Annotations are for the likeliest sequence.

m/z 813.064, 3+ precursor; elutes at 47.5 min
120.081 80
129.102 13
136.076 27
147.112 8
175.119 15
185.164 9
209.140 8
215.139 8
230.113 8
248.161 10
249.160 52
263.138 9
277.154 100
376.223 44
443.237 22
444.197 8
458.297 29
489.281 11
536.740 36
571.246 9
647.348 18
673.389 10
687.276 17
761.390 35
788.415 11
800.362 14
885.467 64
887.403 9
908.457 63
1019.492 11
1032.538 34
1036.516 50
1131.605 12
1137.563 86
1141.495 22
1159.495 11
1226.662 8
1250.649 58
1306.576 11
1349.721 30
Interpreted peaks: y1+ at 147.112 | y2+ at 248.161 | y4+ at 458.297 | y6+ at 673.389 | y7+ at 788.415 | y8+ at 885.467 | y8++ at 443.237 | y9+ at 1032.538 | y10+ at 1131.605 | b6+ at 687.276 | b7+ at 800.362 | b8+ at 887.403 | b8++ at 444.197 | b10++ at 536.740 | b11+ at 1159.495 | b12+ at 1306.576 | y1-H2O+ at 129.102 | b11-H2O+ at 1141.495 | b11-H2O++ at 571.246 | a2+ at 209.140 | imm F at 120.081
Interpretation: HVSDTM(+15.99)LSNASFVFPDNTPLTK
Confidence: 0.99
Modifications: oxidation on M6; Elemental formula: C107H165N27O36S; Calculated mass: 2436.1631 Da; Backbone bonds with an ion: 13 of 21; Neutral mass: 2436.170 Da; Residues the ladder does not order: H1-M6, N9-A10, N17-T18, P19-L20
Looks chimeric with: IYVLTQFNSASLNR (2+), giving y1+ at 175.119 | b2+ at 277.154 | b3+ at 376.223 | y4+ at 489.281 | y6+ at 647.348 | y7+ at 761.390 | y8+ at 908.457 | y9+ at 1036.516 | y10+ at 1137.563 | y11+ at 1250.649 | y12+ at 1349.721

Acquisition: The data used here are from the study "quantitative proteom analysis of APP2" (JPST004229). The biological material was derived from Arabidopsis thaliana. Digestion of the proteins employed trypsin. The mass spectrometer used was Orbitrap Exploris 480, with HCD as the fragmentation method.